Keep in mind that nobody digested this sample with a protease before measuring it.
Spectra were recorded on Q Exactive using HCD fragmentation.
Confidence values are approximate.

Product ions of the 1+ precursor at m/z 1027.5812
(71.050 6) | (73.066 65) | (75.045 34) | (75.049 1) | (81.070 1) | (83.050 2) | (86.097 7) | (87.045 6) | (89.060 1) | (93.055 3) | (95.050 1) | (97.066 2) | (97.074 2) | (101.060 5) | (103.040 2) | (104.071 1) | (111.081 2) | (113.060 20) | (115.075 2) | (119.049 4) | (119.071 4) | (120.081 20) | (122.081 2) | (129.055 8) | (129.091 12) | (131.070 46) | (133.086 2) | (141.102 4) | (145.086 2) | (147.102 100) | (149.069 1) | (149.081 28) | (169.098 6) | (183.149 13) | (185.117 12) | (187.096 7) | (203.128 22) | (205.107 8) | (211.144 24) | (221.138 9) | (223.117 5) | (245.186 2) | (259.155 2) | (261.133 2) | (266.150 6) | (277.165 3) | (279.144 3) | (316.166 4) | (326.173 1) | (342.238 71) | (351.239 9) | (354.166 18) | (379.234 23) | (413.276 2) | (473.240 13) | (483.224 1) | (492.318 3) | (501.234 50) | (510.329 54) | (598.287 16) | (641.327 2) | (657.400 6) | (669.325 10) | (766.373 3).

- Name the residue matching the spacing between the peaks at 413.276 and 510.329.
  The interval measures 97.053 and matches proline (P), residue mass 97.053.

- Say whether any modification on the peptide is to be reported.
  Nope.

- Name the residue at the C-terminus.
  Leucine or isoleucine, i.e. L/I.

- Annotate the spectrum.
  245.186: y2+ +IL | 342.238: y3+ +P | 413.276: y4+ +A | 510.329: y5+ +P | 657.400: y6+ +F | 501.234: b4-NH3+ | 598.287: b5-NH3+ | 669.325: b6-NH3+ | 766.373: b7-NH3+ | 266.150: PAP internal | 316.166: FPA internal | 379.234: PAPI internal | 86.097: immonium L/I | 120.081: immonium F

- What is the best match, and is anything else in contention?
  QELFPAPIL
Match probability: 98%